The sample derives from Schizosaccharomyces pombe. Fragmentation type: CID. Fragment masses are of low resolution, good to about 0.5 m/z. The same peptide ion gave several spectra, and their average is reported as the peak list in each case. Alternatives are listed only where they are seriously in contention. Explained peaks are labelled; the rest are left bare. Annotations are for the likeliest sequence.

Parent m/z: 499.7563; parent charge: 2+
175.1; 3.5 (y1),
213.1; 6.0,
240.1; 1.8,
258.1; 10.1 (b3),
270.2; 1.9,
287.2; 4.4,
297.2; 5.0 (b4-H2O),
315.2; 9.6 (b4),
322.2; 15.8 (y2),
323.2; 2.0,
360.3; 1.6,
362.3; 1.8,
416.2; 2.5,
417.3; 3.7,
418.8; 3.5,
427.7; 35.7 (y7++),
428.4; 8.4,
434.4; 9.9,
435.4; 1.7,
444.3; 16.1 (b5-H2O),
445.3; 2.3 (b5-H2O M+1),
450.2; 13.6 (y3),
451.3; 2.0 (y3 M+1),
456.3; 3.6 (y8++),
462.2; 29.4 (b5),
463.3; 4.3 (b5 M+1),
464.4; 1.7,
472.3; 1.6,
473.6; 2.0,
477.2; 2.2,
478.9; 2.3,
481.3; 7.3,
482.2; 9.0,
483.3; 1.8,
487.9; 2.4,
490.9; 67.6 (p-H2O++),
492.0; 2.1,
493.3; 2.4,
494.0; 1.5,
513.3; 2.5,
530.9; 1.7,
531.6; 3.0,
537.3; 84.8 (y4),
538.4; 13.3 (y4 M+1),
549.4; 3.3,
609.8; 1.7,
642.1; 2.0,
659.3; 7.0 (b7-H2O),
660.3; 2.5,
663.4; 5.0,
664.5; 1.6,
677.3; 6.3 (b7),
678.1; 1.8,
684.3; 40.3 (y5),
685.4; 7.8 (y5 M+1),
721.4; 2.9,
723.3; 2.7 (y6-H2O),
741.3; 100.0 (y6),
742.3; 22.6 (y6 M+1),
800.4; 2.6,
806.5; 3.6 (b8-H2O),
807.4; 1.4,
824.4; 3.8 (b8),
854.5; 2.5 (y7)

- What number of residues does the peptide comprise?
  The peptide has 9 residues.

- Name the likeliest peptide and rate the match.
  SGLGFSQFR
Estimated confidence: high
Other possibilities: nothing close

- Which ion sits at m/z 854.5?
  Ion: y7. m/z: 854.5. Corresponds to the last 7 residues (LGFSQFR), charge 1+.

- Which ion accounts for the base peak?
  Assignment for m/z 741.3: y6, i.e. the last 6 residues (GFSQFR), charge 1+.

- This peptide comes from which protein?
  Lanosterol 14-alpha demethylase erg11 (erg11, Q09736), residues 133 to 141.

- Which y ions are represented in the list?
  y1, y2, y3, y4, y5, y6, y7 and y8.